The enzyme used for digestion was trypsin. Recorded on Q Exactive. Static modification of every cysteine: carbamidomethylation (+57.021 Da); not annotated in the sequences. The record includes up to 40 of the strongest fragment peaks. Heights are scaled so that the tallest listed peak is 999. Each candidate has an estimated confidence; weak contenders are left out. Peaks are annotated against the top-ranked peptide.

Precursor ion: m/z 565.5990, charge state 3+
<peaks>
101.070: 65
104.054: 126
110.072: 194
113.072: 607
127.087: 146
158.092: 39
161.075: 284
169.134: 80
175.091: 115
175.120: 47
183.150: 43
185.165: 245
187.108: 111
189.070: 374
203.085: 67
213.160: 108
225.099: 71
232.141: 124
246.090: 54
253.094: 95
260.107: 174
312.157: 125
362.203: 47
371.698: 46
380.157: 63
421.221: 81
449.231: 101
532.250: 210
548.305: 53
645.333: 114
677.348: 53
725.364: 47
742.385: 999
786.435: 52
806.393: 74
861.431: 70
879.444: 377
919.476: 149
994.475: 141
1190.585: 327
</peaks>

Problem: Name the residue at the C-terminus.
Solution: That is arginine (R).

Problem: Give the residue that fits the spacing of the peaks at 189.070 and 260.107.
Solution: Delta = 71.037; match: alanine (A) (residue mass 71.037).

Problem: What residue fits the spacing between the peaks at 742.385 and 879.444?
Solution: They sit 137.059 apart, and that matches histidine (H) (residue mass 137.059).

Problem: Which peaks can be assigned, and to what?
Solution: 175.12 -> y1, 232.14 -> y2, 532.25 -> y6, 645.33 -> y7, 742.39 -> y8, 371.70 -> y8^2+, 879.44 -> y9, 994.48 -> y10, 1190.59 -> y12, 189.07 -> b2, 260.11 -> b3, 158.09 -> y1-NH3, 725.36 -> y8-NH3, 861.43 -> y9-H2O, 161.08 -> a2, 175.09 -> MA-CO internal, 203.09 -> MA internal, 225.10 -> DH-CO internal, 246.09 -> MN internal, 253.09 -> DH internal, 312.16 -> PVD internal, 104.05 -> Imm-M, 110.07 -> Imm-H

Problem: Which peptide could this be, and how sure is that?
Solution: GMAMNPVDHPLGGGEGR - high
Likely co-fragmented peptide: LVLEEVSSQK (2+), giving 213.16 -> b2, 362.20 -> y3, 548.31 -> y5, 677.35 -> y6, 806.39 -> y7, 919.48 -> y8